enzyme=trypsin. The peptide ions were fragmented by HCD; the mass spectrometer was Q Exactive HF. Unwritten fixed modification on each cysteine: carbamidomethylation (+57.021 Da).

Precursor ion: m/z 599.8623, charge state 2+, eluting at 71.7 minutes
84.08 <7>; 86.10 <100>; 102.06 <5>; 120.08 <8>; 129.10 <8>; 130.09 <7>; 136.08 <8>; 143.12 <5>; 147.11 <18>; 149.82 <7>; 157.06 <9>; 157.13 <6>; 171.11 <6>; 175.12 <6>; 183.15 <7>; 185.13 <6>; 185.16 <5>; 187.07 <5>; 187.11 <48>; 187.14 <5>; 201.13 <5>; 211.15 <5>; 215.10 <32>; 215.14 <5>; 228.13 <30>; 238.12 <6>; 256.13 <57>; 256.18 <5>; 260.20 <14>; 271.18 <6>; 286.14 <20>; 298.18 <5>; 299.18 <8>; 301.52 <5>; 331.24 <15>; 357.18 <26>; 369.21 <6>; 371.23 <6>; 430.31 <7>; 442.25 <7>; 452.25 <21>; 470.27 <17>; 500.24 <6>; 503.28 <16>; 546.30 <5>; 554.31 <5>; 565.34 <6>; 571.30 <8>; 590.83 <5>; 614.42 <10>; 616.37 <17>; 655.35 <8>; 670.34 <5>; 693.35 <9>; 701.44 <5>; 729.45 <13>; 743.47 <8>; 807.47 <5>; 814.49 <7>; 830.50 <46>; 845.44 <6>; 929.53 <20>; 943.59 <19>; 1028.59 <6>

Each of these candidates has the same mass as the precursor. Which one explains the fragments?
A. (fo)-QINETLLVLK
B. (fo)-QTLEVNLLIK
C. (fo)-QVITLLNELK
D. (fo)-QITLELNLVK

Best fit: C
Tally of matched b and y ions: 3 for A, 4 for B, 11 for C and 2 for D.

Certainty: 90%
Annotated peaks: y1 (147.11), y2 (260.20), y4 (503.28), y5 (616.37), y6 (729.45), y7 (830.50), y8 (943.59), b1 (157.06), b2 (256.13), b3 (369.21), b4 (470.27), y1-H2O (129.10), y1-NH3 (130.09), y3-H2O (371.23), b2-H2O (238.12), b4-H2O (452.25), b5-H2O (565.34), a2 (228.13), int(IT-CO) (187.14), int(IT) (215.14), int(LNE) (357.18), immonium K-NH3 (84.08), immonium L/I (86.10), immonium E (102.06)